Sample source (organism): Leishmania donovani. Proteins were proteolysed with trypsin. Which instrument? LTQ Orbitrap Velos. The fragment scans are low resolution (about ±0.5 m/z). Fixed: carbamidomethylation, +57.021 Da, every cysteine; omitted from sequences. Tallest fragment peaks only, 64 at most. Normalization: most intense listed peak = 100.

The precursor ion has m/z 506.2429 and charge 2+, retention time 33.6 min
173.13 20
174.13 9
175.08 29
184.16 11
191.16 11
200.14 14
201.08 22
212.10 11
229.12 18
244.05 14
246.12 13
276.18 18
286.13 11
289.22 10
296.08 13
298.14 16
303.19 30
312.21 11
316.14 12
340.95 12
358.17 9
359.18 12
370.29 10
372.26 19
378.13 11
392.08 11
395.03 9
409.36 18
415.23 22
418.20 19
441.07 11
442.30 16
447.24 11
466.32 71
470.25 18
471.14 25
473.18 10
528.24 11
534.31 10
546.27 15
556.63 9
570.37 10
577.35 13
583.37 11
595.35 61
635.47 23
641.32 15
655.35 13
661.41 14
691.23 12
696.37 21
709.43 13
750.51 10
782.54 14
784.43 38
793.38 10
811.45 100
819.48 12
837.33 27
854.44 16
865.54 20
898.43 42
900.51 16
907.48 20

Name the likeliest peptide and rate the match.
ISDTEYQR (99%)

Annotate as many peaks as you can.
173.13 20 a2
174.13 9 none
175.08 29 y1
184.16 11 none
191.16 11 none
200.14 14 none
201.08 22 b2
212.10 11 none
229.12 18 none
244.05 14 none
246.12 13 none
276.18 18 none
286.13 11 none
289.22 10 none
296.08 13 none
298.14 16 b3-H2O or y4²⁺
303.19 30 y2
312.21 11 none
316.14 12 b3
340.95 12 none
358.17 9 none
359.18 12 none
370.29 10 none
372.26 19 none
378.13 11 none
392.08 11 none
395.03 9 none
409.36 18 none
415.23 22 none
418.20 19 none
441.07 11 none
442.30 16 none
447.24 11 none
466.32 71 y3
470.25 18 none
471.14 25 none
473.18 10 none
528.24 11 b5-H2O
534.31 10 none
546.27 15 b5
556.63 9 none
570.37 10 none
577.35 13 y4-H2O
583.37 11 none
595.35 61 y4
635.47 23 none
641.32 15 none
655.35 13 none
661.41 14 none
691.23 12 none
696.37 21 y5
709.43 13 b6
750.51 10 none
782.54 14 none
784.43 38 none
793.38 10 y6-H2O
811.45 100 y6
819.48 12 none
837.33 27 b7
854.44 16 none
865.54 20 none
898.43 42 y7
900.51 16 none
907.48 20 none

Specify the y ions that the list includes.
y1, y2, y3, y4, y5, y6 and y7.